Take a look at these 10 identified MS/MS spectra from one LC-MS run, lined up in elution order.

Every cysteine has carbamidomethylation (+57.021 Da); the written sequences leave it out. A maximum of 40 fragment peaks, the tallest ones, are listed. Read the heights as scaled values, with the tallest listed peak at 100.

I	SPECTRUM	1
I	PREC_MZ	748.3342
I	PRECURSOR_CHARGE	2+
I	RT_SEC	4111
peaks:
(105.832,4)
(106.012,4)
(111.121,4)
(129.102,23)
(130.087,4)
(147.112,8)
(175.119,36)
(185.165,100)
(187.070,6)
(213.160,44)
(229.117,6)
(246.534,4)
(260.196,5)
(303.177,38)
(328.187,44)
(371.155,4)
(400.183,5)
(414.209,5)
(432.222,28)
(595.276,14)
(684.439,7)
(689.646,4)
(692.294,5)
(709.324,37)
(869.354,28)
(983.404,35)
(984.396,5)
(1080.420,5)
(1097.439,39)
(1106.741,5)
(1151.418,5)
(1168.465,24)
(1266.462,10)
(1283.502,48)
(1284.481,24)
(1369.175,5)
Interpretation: VLDANNCNYEQR
Confidence: confident
Molecular formula: C60H94N20O23S; Share of listed intensity explained: 82%
Labelled peaks:
* 175.119 = y1
* 303.177 = y2
* 432.222 = y3
* 595.276 = y4
* 709.324 = y5
* 869.354 = y6
* 983.404 = y7
* 1097.439 = y8
* 1168.465 = y9
* 1283.502 = y10
* 213.160 = b2
* 328.187 = b3
* 414.209 = y3-H2O
* 692.294 = y5-NH3
* 1080.420 = y8-NH3
* 1266.462 = y10-NH3
* 185.165 = a2
* 187.070 = internal-DA
* 229.117 = internal-LD

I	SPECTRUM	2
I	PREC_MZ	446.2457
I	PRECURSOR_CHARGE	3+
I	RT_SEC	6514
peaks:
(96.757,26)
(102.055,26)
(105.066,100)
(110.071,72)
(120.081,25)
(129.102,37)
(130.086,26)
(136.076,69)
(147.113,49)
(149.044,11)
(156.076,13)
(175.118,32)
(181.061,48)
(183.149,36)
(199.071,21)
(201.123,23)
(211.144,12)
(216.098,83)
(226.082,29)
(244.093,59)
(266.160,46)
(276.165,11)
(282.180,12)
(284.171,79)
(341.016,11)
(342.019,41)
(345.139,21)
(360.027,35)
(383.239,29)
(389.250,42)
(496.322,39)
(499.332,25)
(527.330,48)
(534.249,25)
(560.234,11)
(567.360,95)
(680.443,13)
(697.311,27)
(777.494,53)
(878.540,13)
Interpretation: SQNETPLALVHK
Confidence: confident
Molecular formula: C58H97N17O19; Share of listed intensity explained: 61%
Labelled peaks:
* 147.113 = y1
* 284.171 = y2
* 383.239 = y3
* 496.322 = y4
* 567.360 = y5
* 680.443 = y6
* 777.494 = y7
* 389.250 = y7^2
* 878.540 = y8
* 216.098 = b2
* 560.234 = b5
* 129.102 = y1-H2O
* 130.086 = y1-NH3
* 266.160 = y2-H2O
* 199.071 = b2-NH3
* 183.149 = internal-PL-CO
* 211.144 = internal-PL
* 226.082 = internal-NE-H2O
* 244.093 = internal-NE
* 282.180 = internal-PLA
* 345.139 = internal-NET
* 102.055 = E immonium
* 110.071 = H immonium

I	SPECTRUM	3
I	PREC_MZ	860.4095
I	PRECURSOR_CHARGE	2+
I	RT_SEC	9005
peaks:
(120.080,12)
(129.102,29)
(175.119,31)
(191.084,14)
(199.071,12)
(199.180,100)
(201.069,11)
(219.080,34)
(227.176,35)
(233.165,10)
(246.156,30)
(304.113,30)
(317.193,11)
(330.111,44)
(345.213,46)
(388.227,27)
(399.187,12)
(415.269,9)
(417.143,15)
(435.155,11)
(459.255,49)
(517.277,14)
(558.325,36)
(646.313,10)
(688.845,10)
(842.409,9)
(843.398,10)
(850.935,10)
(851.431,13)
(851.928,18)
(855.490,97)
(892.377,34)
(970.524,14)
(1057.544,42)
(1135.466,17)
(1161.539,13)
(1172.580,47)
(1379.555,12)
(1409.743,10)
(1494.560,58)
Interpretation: MSESLDSDPTVVNPTK
Confidence: confident
Molecular formula: C71H118N18O29S; Share of listed intensity explained: 50%
Labelled peaks:
* 345.213 = y3
* 459.255 = y4
* 558.325 = y5
* 855.490 = y8
* 970.524 = y9
* 1057.544 = y10
* 1172.580 = y11
* 219.080 = b2
* 435.155 = b4
* 129.102 = y1-H2O
* 201.069 = b2-H2O
* 330.111 = b3-H2O
* 417.143 = b4-H2O
* 191.084 = a2
* 304.113 = internal-SES

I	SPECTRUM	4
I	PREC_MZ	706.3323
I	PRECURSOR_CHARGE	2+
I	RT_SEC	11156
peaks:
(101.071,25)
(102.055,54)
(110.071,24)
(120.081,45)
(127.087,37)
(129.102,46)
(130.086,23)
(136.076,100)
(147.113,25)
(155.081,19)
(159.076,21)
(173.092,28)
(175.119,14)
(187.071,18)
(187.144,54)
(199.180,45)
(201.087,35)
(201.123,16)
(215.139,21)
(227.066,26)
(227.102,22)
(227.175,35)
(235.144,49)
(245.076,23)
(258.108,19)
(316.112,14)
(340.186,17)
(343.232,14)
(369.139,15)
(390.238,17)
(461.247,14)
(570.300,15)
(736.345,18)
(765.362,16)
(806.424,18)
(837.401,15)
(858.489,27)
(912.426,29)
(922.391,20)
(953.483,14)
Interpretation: EAADLFDSSLSEK
Confidence: fairly confident
Molecular formula: C60H94N14O25; Share of listed intensity explained: 31%
Labelled peaks:
* 147.113 = y1
* 765.362 = y7
* 912.426 = y8
* 201.087 = b2
* 129.102 = y1-H2O
* 130.086 = y1-NH3
* 369.139 = b4-H2O
* 102.055 = a1
* 173.092 = a2
* 258.108 = internal-AAD
* 120.081 = F immonium

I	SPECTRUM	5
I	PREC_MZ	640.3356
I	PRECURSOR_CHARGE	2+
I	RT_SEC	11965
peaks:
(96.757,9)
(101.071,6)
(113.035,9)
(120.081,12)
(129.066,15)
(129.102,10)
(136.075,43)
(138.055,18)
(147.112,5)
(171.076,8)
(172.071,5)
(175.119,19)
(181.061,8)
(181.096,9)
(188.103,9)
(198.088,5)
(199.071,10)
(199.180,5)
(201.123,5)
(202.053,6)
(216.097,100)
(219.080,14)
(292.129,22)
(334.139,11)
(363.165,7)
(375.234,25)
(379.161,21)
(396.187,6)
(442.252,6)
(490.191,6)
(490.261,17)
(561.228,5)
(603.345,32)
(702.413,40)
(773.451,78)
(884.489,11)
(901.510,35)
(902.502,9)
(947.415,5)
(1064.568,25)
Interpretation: TNYQAVLDSIR
Confidence: confident
Molecular formula: C55H90N16O19; Share of listed intensity explained: 76%
Labelled peaks:
* 175.119 = y1
* 375.234 = y3
* 490.261 = y4
* 603.345 = y5
* 702.413 = y6
* 773.451 = y7
* 901.510 = y8
* 1064.568 = y9
* 216.097 = b2
* 379.161 = b3
* 884.489 = y8-NH3
* 442.252 = y8-H2O^2
* 198.088 = b2-H2O
* 199.071 = b2-NH3
* 490.191 = b4-NH3
* 561.228 = b5-NH3
* 188.103 = a2
* 201.123 = internal-SI
* 292.129 = internal-YQ
* 363.165 = internal-YQA
* 101.071 = Q immonium
* 136.075 = Y immonium

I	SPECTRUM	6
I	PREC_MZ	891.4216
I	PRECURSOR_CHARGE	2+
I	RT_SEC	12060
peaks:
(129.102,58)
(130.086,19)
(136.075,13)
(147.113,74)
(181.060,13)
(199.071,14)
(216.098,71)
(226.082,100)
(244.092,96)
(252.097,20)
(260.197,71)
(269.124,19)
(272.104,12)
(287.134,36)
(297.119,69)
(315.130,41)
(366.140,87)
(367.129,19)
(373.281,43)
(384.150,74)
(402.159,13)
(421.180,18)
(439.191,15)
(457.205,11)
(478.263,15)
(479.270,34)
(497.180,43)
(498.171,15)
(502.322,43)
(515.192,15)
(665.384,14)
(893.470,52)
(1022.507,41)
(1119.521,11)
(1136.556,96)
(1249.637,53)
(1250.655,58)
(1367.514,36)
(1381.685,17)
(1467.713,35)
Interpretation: ENASMLNENNYEILK
Confidence: confident
Molecular formula: C75H120N20O28S; Share of listed intensity explained: 72%
Labelled peaks:
* 147.113 = y1
* 260.197 = y2
* 373.281 = y3
* 502.322 = y4
* 665.384 = y5
* 893.470 = y7
* 1022.507 = y8
* 1136.556 = y9
* 1249.637 = y10
* 1467.713 = y12
* 244.092 = b2
* 315.130 = b3
* 402.159 = b4
* 129.102 = y1-H2O
* 130.086 = y1-NH3
* 1119.521 = y9-NH3
* 226.082 = b2-H2O
* 297.119 = b3-H2O
* 384.150 = b4-H2O
* 515.192 = b5-H2O
* 216.098 = a2
* 287.134 = a3
* 136.075 = Y immonium

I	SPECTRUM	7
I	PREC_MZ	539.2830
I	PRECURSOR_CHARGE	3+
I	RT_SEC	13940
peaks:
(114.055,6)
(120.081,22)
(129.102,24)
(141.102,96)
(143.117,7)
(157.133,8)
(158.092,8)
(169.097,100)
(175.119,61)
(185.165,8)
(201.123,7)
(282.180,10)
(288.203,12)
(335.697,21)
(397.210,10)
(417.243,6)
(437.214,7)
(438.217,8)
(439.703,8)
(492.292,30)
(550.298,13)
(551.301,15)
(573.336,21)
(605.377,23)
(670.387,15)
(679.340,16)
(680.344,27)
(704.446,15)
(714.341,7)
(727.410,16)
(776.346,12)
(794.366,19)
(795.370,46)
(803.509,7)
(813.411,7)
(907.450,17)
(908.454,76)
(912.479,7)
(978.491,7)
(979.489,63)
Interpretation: [+42.0106]-AEEFKEIGPGVEIR
Confidence: confident
Molecular formula: C72H114N18O24; Share of listed intensity explained: 24%
Labelled peaks:
* 175.119 = y1
* 288.203 = y2
* 417.243 = y3
* 573.336 = y5
* 670.387 = y6
* 335.697 = y6^2
* 727.410 = y7
* 114.055 = b1
* 776.346 = b6
* 158.092 = y1-NH3
* 397.210 = internal-EIGP
* 120.081 = F immonium
Likely also present: LKNENDVVVLGLFR/3 at m/z 539.31, with y4 492.292, y5 605.377, y6 704.446, b6 714.341, y7 803.509, b7 813.411, b8 912.479

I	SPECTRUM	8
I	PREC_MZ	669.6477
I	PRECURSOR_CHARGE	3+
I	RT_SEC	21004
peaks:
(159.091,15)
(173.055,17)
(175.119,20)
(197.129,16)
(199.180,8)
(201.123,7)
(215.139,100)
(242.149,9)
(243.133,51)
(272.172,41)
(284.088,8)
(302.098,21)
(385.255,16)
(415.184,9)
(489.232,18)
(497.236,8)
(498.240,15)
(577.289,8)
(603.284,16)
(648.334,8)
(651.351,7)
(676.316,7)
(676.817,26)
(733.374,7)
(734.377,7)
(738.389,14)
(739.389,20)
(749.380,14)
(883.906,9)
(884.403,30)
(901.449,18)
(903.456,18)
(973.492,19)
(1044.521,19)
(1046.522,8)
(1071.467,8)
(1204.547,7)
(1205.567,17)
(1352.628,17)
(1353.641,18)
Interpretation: LEGDEIFCAAYSHELPR
Confidence: confident
Molecular formula: C88H131N23O29S; Share of listed intensity explained: 43%
Labelled peaks:
* 175.119 = y1
* 272.172 = y2
* 385.255 = y3
* 651.351 = y5
* 738.389 = y6
* 901.449 = y7
* 243.133 = b2
* 415.184 = b4
* 215.139 = a2
* 284.088 = internal-EGD-H2O
* 302.098 = internal-EGD

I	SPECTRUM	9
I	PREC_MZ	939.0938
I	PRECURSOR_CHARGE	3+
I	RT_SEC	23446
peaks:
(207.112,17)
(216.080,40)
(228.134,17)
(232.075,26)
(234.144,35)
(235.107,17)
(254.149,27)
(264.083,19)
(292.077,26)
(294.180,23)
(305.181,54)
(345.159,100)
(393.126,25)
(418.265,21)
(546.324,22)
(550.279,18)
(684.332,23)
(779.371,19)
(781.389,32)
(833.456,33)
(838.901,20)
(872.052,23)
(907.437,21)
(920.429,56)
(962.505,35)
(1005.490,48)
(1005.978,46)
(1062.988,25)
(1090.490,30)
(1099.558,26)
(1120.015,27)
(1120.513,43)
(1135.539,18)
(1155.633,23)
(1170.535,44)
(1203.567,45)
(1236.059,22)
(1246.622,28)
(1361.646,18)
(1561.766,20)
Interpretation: IACMTNDGLYDSLDFHEGMVQIASK
Confidence: confident
Molecular formula: C120H187N31O41S3; Share of listed intensity explained: 69%
Labelled peaks:
* 234.144 = y2
* 305.181 = y3
* 418.265 = y4
* 546.324 = y5
* 833.456 = y8
* 962.505 = y9
* 1099.558 = y10
* 550.279 = y10^2
* 1246.622 = y11
* 1361.646 = y12
* 1561.766 = y14
* 781.389 = y14^2
* 838.901 = y15^2
* 920.429 = y16^2
* 1005.490 = y18^2
* 1062.988 = y19^2
* 1120.015 = y20^2
* 1170.535 = y21^2
* 1236.059 = y22^2
* 345.159 = b3
* 228.134 = internal-VQ
* 232.075 = internal-AC
* 264.083 = internal-CM-CO
* 292.077 = internal-CM
* 393.126 = internal-CMT
* 1120.513 = y20^2 isotope

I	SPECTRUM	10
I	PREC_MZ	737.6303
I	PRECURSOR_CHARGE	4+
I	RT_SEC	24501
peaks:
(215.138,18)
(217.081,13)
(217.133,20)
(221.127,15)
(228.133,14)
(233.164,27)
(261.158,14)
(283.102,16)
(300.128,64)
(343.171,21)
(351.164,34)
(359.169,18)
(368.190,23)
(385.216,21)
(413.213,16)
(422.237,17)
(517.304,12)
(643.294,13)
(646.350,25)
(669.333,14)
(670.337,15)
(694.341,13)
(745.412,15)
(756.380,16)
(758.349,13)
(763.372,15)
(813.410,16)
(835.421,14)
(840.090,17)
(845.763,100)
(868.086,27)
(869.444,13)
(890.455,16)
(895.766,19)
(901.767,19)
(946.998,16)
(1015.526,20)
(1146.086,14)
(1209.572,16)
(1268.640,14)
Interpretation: ANNIPFNFHLIDLTKGEQTKEDFQK
Confidence: fairly confident
Molecular formula: C133H203N35O41; Share of listed intensity explained: 48%
Labelled peaks:
* 422.237 = y3
* 1209.572 = y10
* 669.333 = y11^2
* 890.455 = y15^2
* 946.998 = y16^2
* 1015.526 = y17^2
* 1146.086 = y19^2
* 813.410 = y20^3
* 845.763 = y21^3
* 300.128 = b3
* 413.213 = b4
* 283.102 = b3-NH3
* 385.216 = a4
* 359.169 = internal-PFN
* 643.294 = internal-PFNFH
* 756.380 = internal-PFNFHL

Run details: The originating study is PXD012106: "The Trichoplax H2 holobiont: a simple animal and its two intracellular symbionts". Sample organism: Trichoplax sp. H2. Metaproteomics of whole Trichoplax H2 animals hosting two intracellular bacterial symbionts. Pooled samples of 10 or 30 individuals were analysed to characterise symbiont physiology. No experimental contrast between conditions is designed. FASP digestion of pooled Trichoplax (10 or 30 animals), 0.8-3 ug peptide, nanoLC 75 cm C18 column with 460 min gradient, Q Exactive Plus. Sample conditions: material: whole animals. Enzymatic digestion was performed using trypsin. Fragmentation | HCD.